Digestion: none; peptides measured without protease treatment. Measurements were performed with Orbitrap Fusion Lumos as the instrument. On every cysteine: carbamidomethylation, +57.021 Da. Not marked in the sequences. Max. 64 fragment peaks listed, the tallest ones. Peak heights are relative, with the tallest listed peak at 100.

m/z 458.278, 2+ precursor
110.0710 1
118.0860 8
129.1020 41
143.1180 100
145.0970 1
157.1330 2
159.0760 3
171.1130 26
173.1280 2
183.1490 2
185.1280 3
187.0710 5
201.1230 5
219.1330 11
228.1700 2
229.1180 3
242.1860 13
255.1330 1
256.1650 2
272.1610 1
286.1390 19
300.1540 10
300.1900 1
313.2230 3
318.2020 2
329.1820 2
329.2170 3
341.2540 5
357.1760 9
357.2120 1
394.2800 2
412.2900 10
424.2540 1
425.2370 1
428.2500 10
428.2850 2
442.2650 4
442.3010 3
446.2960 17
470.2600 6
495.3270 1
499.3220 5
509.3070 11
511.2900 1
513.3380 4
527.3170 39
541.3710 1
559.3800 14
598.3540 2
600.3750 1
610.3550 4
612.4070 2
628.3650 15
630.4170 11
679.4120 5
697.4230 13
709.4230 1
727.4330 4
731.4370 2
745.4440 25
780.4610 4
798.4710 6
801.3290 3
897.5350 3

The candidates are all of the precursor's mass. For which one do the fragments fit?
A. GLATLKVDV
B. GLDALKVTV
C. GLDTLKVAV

GLDALKVTV, listed as B.

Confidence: very high
Identified fragments:
143.1180	a(2)
171.1130	b(2)
745.4440	y(7)
286.1390	b(3)
446.2960	y(4)
559.3800	y(5)
697.4230	b(7)
242.1860	internal-LK
219.1330	y(2)
630.4170	y(6)
428.2500	internal-DALK
412.2900	internal-ALKV
300.1540	internal-LDA
357.1760	b(4)
118.0860	y(1)
798.4710	b(8)
470.2600	b(5)
201.1230	y(2)-H2O
341.2540	internal-LKV
679.4120	b(7)-H2O
187.0710	internal-DA
727.4330	y(7)-H2O
780.4610	b(8)-H2O
442.2650	a(5)
329.2170	internal-KVT
159.0760	internal-DA-CO
313.2230	internal-ALK
442.3010	internal-LKVT
185.1280	internal-AL
229.1180	internal-LD
329.1820	a(4)
228.1700	internal-KV
612.4070	y(6)-H2O
428.2850	y(4)-H2O
157.1330	internal-AL-CO
598.3540	b(6)
318.2020	y(3)
300.1900	y(3)-H2O
541.3710	y(5)-H2O